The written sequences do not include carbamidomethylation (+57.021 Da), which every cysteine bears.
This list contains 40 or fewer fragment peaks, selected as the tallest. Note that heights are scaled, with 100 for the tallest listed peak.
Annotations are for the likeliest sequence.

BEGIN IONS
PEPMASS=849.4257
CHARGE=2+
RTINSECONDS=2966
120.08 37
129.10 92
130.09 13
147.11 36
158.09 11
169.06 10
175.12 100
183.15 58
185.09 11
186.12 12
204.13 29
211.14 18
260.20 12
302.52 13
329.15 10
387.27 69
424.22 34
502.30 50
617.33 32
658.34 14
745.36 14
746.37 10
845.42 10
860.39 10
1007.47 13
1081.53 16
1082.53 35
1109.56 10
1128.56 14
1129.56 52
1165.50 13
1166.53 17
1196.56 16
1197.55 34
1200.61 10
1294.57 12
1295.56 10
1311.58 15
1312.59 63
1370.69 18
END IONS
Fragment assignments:
y1 175.12
y3 387.27
y4 502.30
y5 617.33
y10 1128.56
b3 329.15
b11 1081.53
b12 1196.56
b13 1311.58
y1-NH3 158.09
Suggested sequence: GDRGLAPGEIDDDIVR (highly likely, 90%)
Mods: none; Molecular formula: C70H116N22O27; Calculated mass: 1696.8380 Da; Order not fixed by the main ion series: G1-R3, G4-A6, P7-D11, I14-V15

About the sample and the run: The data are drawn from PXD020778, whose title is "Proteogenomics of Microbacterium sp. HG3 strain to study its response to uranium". Source species: Microbacterium sp. Recorded for this sample: strain: HG3. Digested with trypsin. Note that the instrument was Q Exactive HF.